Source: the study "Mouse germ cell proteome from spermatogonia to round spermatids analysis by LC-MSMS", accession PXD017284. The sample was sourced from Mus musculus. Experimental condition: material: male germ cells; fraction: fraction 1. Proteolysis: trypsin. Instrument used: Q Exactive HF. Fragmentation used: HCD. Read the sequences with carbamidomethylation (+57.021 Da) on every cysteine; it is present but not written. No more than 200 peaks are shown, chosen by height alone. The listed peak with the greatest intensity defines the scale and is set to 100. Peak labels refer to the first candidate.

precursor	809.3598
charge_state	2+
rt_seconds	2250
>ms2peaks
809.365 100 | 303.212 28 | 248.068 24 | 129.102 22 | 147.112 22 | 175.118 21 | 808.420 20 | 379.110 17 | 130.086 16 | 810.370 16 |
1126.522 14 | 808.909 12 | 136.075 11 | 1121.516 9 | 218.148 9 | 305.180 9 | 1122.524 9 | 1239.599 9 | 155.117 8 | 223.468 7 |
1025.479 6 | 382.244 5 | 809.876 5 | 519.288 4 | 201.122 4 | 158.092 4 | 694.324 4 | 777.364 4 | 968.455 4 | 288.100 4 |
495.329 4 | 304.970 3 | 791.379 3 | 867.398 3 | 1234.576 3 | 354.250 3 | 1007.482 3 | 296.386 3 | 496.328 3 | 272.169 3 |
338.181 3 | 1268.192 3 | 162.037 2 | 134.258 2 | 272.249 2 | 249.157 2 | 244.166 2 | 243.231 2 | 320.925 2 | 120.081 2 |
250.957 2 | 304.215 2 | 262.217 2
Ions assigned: 147.112 is y(1) +K, 218.148 is y(2) +A, 305.180 is y(3) +S, 867.398 is y(8), 968.455 is y(9) +T, 1025.479 is y(10) +G, 1126.522 is y(11) +T, 1239.599 is y(12) +L, 248.068 is b(2) +SC, 379.110 is b(3) +M, 129.102 is y(1)-18, 130.086 is y(1)-17, 201.122 is y(2)-17, 1007.482 is y(10)-18
Interpretation: SCMLTGTPESVQSAK + a sodium ion in place of a proton (+21.982 Da) (site open) (confidence 0.90)
Protein: Far upstream element-binding protein 1 (Fubp1, Q91WJ8) | Position in protein: 143-157 | Organism: Mus musculus | Precursor neutral mass: 1616.705 Da